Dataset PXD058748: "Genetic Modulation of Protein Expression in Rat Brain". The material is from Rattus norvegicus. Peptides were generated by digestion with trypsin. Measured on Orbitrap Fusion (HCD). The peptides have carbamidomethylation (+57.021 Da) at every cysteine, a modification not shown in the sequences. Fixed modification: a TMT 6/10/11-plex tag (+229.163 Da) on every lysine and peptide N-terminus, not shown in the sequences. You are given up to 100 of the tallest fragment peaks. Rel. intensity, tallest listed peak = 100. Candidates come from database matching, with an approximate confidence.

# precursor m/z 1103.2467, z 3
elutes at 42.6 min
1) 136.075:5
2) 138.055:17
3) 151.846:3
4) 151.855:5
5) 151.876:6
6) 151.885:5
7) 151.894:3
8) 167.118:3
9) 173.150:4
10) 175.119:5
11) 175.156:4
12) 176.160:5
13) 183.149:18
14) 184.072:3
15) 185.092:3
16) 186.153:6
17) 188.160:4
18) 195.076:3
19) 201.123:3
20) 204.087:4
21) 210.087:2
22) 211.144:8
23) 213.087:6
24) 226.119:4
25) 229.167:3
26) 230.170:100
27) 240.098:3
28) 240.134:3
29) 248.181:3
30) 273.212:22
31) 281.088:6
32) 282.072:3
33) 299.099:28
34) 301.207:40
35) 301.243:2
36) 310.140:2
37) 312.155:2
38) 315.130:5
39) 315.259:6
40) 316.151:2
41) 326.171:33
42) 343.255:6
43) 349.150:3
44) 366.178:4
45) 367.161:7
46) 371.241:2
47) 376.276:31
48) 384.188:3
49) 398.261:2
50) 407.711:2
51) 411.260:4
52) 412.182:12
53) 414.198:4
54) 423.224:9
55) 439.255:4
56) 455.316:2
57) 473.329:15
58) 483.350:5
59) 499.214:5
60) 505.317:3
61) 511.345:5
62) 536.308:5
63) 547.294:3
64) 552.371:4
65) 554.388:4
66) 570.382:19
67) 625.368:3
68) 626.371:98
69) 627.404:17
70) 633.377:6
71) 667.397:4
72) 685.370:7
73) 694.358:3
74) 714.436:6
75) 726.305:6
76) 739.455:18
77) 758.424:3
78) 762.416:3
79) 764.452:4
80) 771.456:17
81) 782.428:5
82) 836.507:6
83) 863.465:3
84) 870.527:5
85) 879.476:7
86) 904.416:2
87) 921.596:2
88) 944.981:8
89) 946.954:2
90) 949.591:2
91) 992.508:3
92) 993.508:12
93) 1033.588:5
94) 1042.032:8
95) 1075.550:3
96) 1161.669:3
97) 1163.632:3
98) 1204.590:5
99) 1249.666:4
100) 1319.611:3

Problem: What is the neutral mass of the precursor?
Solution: Applying (m/z − 1.00728) × 3 yields 3306.718 Da.

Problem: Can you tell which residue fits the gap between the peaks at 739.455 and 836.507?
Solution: Delta = 97.052; match: proline (P) (residue mass 97.053).

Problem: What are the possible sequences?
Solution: APLDIPIPDPPPKDDEM(+15.99)ETEQEK (0.99)

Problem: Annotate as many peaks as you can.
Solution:
  376.276 y(1) +K
  505.317 y(2) +E
  633.377 y(3) +Q
  762.416 y(4) +E
  863.465 y(5) +T
  992.508 y(6) +E
  301.207 b(1) +A
  398.261 b(2) +P
  511.345 b(3) +L
  626.371 b(4) +D
  739.455 b(5) +I
  836.507 b(6) +P
  949.591 b(7) +I
  1161.669 b(9) +PD
  1075.550 y(7)-CH4SO
  1204.590 y(8)-CH4SO
  1319.611 y(9)-CH4SO
  273.212 a(1)
  483.350 a(3)
  921.596 a(7)
  310.140 internal PDP
  326.171 internal PLD
  423.224 internal PIPD
  439.255 internal PLDI
  536.308 internal PLDIP
  552.371 internal PPK
  667.397 internal PPKD
  685.370 internal PKDD
  764.452 internal PPPKD
  782.428 internal PPKDD
  879.476 internal PPPKDD
  230.170 whole tag

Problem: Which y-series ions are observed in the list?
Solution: y1, y2, y3, y4, y5 and y6.

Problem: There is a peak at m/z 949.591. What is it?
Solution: m/z 949.591 corresponds to b(7), i.e. the first 7 residues (APLDIPI), charge 1+.

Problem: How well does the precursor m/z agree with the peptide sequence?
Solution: The m/z calculates to 1103.2456, so the error is +1.0 ppm.

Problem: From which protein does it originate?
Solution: Proteasome activator complex subunit 2 (Psme2, Q63798), residues 62 to 84; it is shared, with other genes numbering 1.